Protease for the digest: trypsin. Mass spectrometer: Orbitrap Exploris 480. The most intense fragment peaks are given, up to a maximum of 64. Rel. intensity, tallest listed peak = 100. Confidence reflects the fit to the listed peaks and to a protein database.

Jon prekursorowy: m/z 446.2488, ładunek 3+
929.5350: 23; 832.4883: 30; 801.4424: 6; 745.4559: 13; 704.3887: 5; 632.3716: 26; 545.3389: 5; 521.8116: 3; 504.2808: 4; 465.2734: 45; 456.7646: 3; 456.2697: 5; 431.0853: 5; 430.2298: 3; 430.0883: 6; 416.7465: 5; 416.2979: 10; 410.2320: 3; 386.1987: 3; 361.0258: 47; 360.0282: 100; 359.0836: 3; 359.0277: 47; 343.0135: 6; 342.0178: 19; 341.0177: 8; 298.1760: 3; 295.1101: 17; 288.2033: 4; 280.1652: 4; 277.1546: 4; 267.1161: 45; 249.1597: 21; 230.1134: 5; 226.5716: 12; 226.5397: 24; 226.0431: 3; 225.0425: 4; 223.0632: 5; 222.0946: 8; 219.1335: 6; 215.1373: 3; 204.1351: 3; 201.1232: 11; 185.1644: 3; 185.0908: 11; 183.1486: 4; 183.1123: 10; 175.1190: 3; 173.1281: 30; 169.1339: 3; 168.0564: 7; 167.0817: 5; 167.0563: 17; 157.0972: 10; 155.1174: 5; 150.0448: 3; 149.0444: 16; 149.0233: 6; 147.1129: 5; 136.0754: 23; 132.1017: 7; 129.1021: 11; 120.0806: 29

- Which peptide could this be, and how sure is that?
  MYIPSLSEIRK
Confidence in the match: very high, 99%

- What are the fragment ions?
  y1 = 147.1129; y3 = 416.2979; y4 = 545.3389; y5 = 632.3716; y6 = 745.4559; y7 = 832.4883; y7²⁺ = 416.7465; y8 = 929.5350; y8²⁺ = 465.2734; y9²⁺ = 521.8116; b2 = 295.1101; y1-H2O = 129.1021; y8-H2O²⁺ = 456.2697; y8-NH3²⁺ = 456.7646; a2 = 267.1161; internal-IPS-H2O = 280.1652; internal-IPS = 298.1760; immonium Y = 136.0754